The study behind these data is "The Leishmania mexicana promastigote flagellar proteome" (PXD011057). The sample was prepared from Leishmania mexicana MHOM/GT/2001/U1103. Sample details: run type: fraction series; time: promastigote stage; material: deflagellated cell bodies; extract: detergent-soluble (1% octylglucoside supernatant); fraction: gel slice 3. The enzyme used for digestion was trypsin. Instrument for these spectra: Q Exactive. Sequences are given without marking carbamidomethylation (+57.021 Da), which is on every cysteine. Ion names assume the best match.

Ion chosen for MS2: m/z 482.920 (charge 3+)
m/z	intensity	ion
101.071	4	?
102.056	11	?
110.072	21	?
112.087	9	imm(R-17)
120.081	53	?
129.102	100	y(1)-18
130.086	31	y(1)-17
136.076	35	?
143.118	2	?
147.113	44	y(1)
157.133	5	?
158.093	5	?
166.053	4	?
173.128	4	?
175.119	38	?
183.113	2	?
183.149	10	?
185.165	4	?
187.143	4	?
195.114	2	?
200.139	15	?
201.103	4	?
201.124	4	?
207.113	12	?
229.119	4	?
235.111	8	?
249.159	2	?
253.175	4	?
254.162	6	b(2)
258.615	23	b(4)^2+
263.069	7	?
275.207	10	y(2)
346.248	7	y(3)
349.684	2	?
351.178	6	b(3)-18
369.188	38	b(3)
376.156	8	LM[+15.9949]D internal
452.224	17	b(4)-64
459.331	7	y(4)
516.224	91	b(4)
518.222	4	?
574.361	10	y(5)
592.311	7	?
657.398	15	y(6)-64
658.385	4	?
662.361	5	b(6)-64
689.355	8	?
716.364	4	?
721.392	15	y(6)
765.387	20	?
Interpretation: RPDM[+15.9949]PLM[+15.9949]DLAKK
Estimated confidence: 99%
Calculated monoisotopic mass: 1445.7371 Da
Protein: Uncharacterized protein (LMXM_23_0640, E9AW79)
Residues: 425-436
Taxon: Leishmania mexicana
Precursor neutral mass: 1445.738 Da
Order not fixed by the main ion series: R1-P2, P5-L6